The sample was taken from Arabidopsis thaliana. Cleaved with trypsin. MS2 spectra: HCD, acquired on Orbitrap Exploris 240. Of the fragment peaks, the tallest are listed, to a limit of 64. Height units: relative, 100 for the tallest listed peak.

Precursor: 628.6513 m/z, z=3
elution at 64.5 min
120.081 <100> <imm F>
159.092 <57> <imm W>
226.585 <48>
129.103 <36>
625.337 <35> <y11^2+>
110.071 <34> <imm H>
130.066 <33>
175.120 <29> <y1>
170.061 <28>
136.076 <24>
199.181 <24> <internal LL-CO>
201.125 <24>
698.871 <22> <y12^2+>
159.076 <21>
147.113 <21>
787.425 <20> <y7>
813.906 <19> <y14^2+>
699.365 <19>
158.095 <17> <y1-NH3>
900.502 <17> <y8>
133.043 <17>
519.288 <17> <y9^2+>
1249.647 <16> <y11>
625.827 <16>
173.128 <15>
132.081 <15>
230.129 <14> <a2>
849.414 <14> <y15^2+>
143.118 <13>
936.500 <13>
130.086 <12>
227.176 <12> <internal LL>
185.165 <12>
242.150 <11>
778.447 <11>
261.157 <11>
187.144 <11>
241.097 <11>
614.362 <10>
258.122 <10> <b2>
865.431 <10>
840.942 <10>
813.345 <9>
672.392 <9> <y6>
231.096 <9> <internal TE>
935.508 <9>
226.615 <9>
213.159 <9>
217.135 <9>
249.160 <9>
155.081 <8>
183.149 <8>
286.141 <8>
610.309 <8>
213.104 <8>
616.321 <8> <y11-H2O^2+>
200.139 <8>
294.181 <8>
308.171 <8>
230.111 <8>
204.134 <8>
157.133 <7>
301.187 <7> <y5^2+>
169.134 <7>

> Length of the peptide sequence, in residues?
It has 16 residues.

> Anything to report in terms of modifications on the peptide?
The answer is no.

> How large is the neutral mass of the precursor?
A neutral mass of 1882.932 Da follows from (m/z − 1.00728) × 3.

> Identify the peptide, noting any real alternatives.
* WATEFPDHLDALLAER [almost certain]

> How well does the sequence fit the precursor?
Computed m/z 628.6477, giving +5.7 ppm error.